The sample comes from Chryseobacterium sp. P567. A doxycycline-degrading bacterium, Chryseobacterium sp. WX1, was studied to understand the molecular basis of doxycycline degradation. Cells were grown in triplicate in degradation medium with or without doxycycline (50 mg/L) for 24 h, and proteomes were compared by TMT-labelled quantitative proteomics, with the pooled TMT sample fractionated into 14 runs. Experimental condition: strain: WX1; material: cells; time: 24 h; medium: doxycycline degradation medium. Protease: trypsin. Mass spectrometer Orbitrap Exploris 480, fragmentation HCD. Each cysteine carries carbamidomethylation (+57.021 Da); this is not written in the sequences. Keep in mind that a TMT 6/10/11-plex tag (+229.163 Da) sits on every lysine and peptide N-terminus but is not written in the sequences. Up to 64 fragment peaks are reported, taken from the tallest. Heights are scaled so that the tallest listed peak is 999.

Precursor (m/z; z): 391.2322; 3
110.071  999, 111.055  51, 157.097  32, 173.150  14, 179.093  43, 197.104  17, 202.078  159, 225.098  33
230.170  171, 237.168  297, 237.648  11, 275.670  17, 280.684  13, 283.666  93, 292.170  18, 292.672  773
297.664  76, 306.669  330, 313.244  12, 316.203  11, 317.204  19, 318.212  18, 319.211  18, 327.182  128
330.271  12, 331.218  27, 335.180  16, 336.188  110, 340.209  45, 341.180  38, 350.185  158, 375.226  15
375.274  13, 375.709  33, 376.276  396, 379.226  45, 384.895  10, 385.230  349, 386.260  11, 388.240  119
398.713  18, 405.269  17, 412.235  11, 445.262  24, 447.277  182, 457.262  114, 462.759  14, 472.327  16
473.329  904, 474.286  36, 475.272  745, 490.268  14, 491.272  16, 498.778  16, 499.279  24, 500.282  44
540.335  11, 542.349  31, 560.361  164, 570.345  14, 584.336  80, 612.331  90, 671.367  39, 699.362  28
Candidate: TGSHSPK
Conf.: 98%
Competing matches: n/a
Elemental formula: C45[13C]8H88N12[15N]2O15; Precursor error: -1.3 ppm; Intensity explained: 74%; Backbone bonds with an ion: 6 of 6; Residues whose order the peaks leave open: none
Peak identities: y1 = 376.276 | y2 = 473.329 | y2^2 = 237.168 | y3 = 560.361 | y3^2 = 280.684 | b1 = 331.218 | b2 = 388.240 | b3 = 475.272 | b4 = 612.331 | b4^2 = 306.669 | b5 = 699.362 | b5^2 = 350.185 | b6^2 = 398.713 | y3-H2O = 542.349 | y4-H2O^2 = 340.209 | y6-H2O^2 = 412.235 | b3-H2O = 457.262 | b4-H2O^2 = 297.664 | b5-H2O^2 = 341.180 | a3 = 447.277 | a4 = 584.336 | a5 = 671.367 | prec-H2O^3 = 385.230 | int SH-CO = 197.104 | int SH = 225.098 | imm(H) = 110.071 | tag ion = 230.170